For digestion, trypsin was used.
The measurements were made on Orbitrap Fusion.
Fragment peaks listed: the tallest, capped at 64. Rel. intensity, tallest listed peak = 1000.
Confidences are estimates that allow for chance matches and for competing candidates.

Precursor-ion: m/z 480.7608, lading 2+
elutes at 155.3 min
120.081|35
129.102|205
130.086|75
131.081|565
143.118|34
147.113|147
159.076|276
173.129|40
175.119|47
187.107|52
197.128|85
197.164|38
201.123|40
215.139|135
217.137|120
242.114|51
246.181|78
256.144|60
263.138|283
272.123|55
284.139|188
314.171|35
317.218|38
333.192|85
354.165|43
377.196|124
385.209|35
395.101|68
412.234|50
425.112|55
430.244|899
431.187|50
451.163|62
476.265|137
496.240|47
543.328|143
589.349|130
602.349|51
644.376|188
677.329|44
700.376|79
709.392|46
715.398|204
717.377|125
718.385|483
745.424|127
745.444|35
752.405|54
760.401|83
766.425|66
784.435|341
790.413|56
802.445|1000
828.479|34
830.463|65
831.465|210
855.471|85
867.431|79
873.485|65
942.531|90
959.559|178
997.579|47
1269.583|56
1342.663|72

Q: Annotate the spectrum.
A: 147.113 = y1+ | 333.192 = y2+ | 430.244 = y3+ | 543.328 = y4+ | 644.376 = y5+ | 745.424 = y6+ | 802.445 = y7+ | 873.485 = y8+ | 159.076 = b2+ | 129.102 = y1-H2O+ | 130.086 = y1-NH3+ | 412.234 = y3-H2O+ | 784.435 = y7-H2O+ | 855.471 = y8-H2O+ | 131.081 = a2+ | 197.128 = TL-H2O internal | 215.139 = TL internal | 256.144 = PW-CO internal | 284.139 = PW internal

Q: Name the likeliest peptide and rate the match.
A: SAGTTLPWK
ID confidence: confident, 99%

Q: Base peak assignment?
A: The signal at m/z 802.445 corresponds to y7+, namely the last 7 residues (GTTLPWK), charge 1+.

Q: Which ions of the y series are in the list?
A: y1, y2, y3, y4, y5, y6, y7 and y8.